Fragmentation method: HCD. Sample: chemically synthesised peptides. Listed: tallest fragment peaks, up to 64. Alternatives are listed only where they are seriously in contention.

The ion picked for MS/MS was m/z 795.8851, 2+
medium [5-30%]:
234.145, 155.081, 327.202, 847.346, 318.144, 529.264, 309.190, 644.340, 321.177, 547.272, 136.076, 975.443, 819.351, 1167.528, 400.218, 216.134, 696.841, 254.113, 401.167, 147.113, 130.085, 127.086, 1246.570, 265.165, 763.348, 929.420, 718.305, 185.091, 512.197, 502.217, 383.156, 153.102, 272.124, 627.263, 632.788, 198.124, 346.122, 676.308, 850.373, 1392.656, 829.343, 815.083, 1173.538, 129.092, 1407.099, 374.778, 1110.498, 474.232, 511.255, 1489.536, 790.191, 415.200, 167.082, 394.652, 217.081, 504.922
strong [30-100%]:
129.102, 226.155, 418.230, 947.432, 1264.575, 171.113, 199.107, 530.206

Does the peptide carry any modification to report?
No reportable modification.

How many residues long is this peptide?
Its length is 15 residues.

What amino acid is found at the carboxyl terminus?
Lysine, symbol K.

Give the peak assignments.
129.102 is y(1)-H2O; 226.155 is internal PK; 418.230 is y(4); 947.432 is y(9); 1264.575 is y(12); 171.113 is a(2); 199.107 is b(2); 530.206 is internal PSSEE; 234.145 is y(2); 155.081 is internal PG; 327.202 is b(3); 318.144 is internal PGY; 529.264 is y(5)-H2O; 309.190 is b(3)-H2O; 644.340 is b(6); 321.177 is y(3); 547.272 is y(5); 136.076 is immonium Y; 1167.528 is y(11); 400.218 is y(4)-H2O; 216.134 is y(2)-H2O; 696.841 is y(13)^2+; 254.113 is internal PSS-H2O; 401.167 is internal PSSE; 147.113 is y(1); 130.085 is y(1)-NH3; 127.086 is internal PG-CO; 1246.570 is y(12)-H2O; 763.348 is y(7); 929.420 is y(9)-H2O; 185.091 is internal PS; 272.124 is internal PSS; 627.263 is internal PSSEEP; 632.788 is y(12)^2+; 346.122 is internal SEE; 676.308 is y(6); 850.373 is y(8); 1392.656 is y(13); 1173.538 is b(11); 1110.498 is y(10); 415.200 is internal PGYP; 167.082 is internal PS-H2O; 217.081 is internal SE

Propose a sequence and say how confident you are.
1) TPKPGYPSSEEPSSK (99%)